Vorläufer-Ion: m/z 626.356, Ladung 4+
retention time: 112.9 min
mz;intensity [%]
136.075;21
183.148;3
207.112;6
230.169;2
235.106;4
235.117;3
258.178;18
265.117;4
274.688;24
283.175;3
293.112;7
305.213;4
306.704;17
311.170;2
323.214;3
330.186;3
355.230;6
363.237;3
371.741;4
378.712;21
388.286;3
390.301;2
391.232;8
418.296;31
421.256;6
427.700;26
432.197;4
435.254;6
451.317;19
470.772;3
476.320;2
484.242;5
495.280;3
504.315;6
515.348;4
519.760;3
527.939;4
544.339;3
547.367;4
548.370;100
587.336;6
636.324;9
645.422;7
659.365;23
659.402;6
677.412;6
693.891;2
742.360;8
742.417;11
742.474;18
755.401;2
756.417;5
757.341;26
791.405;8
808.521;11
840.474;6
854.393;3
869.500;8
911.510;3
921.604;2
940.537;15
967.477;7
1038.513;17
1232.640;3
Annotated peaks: 451.317: y1 +K[TMTpro], 548.370: y2 +P, 274.688: y2++, 645.422: y3 +P, 323.214: y3++, 742.474: y4 +P, 371.741: y4++, 636.324: y8++, 791.405: y12++, 527.939: y12+++, 418.296: b1 +[TMTpro]-L, 515.348: b2 +P, 808.521: b5 +PPV, 921.604: b6 +I, 587.336: y8-H3PO4++, 693.891: y11-H3PO4++, 742.417: y12-H3PO4++, 390.301: a1, 235.117: int(PH), 311.170: int(PGGV), 391.232: int(PPPV), 504.315: int(PPPVI), 305.213: cleaved tag
Sequence: [TMTpro]-LPPPVIPGGVPHQS[Phospho]PPPK[TMTpro], probability 95%

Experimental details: Recorded for this sample: fraction: 7. Cleaved with trypsin. Fragmentation used: HCD.